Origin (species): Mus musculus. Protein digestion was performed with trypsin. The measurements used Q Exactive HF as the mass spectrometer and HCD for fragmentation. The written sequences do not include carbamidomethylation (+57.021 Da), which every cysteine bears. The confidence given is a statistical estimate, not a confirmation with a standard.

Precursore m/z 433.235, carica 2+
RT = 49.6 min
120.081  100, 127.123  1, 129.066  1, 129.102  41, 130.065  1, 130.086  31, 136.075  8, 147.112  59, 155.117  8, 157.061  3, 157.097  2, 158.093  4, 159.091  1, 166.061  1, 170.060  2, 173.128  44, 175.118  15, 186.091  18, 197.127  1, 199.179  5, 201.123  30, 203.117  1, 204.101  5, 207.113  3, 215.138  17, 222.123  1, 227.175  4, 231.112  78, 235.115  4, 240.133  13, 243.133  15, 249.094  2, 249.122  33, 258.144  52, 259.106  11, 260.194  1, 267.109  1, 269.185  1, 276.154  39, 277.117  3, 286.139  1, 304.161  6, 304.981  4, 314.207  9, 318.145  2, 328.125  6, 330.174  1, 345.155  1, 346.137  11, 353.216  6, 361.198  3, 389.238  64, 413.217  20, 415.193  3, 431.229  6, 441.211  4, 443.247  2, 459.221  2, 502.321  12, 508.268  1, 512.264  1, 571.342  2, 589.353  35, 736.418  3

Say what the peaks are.
- 147.112: y1 +K
- 276.154: y2 +E
- 389.238: y3 +L
- 502.321: y4 +I
- 589.353: y5 +S
- 736.418: y6 +F
- 277.117: b2 +EF
- 129.102: y1-H2O
- 130.086: y1-NH3
- 258.144: y2-H2O
- 571.342: y5-H2O
- 259.106: b2-H2O
- 346.137: b3-H2O
- 459.221: b4-H2O
- 249.122: a2
- 173.128: internal SI-CO
- 199.179: internal IL-CO
- 201.123: internal SI
- 215.138: internal LE-CO
- 227.175: internal IL
- 243.133: internal LE
- 314.207: internal SIL
- 443.247: internal SILE
- 120.081: immonium F

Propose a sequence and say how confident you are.
EFSILEK - 0.99

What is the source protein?
Proliferation marker protein Ki-67 (Mki67, E9PVX6), residues 1851 to 1857.

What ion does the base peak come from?
At m/z 120.081: immonium F, corresponding to the immonium ion of phenylalanine.

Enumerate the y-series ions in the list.
y1, y2, y3, y4, y5 and y6.